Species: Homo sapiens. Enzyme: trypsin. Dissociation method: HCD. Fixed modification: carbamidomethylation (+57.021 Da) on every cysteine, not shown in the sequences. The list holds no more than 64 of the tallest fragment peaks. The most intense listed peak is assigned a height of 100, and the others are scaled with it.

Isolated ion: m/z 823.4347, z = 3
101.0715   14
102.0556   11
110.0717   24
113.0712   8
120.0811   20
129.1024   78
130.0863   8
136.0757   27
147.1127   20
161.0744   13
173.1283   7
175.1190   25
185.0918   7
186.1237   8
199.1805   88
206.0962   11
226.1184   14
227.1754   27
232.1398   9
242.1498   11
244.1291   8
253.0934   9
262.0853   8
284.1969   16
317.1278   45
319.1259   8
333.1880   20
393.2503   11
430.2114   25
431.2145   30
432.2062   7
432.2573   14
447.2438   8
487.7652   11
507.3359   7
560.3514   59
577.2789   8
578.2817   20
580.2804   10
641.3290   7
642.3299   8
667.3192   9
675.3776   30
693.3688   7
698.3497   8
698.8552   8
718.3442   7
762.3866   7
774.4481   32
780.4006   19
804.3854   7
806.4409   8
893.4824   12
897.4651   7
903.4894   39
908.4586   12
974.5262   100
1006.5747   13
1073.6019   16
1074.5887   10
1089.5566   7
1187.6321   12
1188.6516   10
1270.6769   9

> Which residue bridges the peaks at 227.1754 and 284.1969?
The match is glycine (G): gap 57.0215, residue mass 57.0215.

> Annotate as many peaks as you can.
175.1190 y1 +R, 232.1398 y2 +G, 333.1880 y3 +T, 432.2573 y4 +V, 560.3514 y5 +K, 675.3776 y6 +D, 774.4481 y7 +V, 903.4894 y8 +E, 974.5262 y9 +A, 487.7652 y9(2+), 1073.6019 y10 +V, 1187.6321 y11 +N, 227.1754 b2 +II, 284.1969 b3 +G, 893.4824 b9, 447.2438 b9(2+), 1006.5747 b10 +I, 641.3290 b12(2+) +QM[Oxidation], 698.3497 b13(2+) +N, 897.4651 b17(2+), 1270.6769 y12-64, 199.1805 a2, 242.1498 int. IQ, 244.1291 int. KD, 253.0934 int. DH, 262.0853 int. M[Oxidation]N, 101.0715 imm(Q), 102.0556 imm(E), 110.0717 imm(H), 698.8552 b13(2+)+i

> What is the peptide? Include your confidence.
IIGAKDHASIQM[Oxidation]NVAEVDKVTGR (prob. 99%)

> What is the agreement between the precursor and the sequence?
The theoretical m/z is 823.4357, which gives an error of -1.2 ppm.

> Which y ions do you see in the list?
y1, y2, y3, y4, y5, y6, y7, y8, y9, y10 and y11.

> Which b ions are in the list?
b2, b3, b9, b10, b12, b13 and b17.

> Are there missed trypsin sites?
Cleavage was missed after K5 and K19, for a total of 2.